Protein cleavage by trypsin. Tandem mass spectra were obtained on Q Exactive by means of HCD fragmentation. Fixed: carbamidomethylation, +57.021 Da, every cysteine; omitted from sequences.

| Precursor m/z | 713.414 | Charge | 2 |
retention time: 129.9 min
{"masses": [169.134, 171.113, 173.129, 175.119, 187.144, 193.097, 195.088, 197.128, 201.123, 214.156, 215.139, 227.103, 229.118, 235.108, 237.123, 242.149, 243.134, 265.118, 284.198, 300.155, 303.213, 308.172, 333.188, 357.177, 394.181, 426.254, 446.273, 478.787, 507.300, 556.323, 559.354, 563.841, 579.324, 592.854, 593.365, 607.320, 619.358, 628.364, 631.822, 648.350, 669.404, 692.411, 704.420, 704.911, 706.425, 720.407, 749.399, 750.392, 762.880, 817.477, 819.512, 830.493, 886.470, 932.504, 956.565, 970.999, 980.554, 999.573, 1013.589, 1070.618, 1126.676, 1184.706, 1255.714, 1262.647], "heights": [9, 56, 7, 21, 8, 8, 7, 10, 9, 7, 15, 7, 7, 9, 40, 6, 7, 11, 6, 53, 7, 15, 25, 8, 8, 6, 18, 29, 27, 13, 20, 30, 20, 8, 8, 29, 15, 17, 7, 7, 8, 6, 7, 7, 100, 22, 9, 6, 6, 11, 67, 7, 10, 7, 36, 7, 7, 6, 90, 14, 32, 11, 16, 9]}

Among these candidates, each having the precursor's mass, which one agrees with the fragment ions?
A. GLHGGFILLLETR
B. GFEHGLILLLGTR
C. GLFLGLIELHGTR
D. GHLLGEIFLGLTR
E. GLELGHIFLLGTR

GLELGHIFLLGTR, listed as E. b and y ions that find a matching peak: 5 for A, 5 for B, 6 for C, 10 for D and 19 for E.

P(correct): 90%
Next best: GLEIGHIFLLGTR 10%
Fragment ions, taking the likeliest candidate: b2 = 171.11; y1 = 175.12; internal-GH = 195.09; internal-LE-28 = 215.14; internal-LE = 243.13; internal-LLG = 284.20; b3 = 300.16; internal-LGH = 308.17; y3 = 333.19; y4 = 446.27; y8^2+ = 478.79; y9^2+ = 507.30; y5 = 559.35; y10^2+ = 563.84; a6 = 579.32; b6 = 607.32; y11-18^2+ = 619.36; y11^2+ = 628.36; a7 = 692.41; y6 = 706.43; b7 = 720.41; y7 = 819.51; y8 = 956.57; b9 = 980.55; y9 = 1013.59; y10 = 1126.68; y11 = 1255.71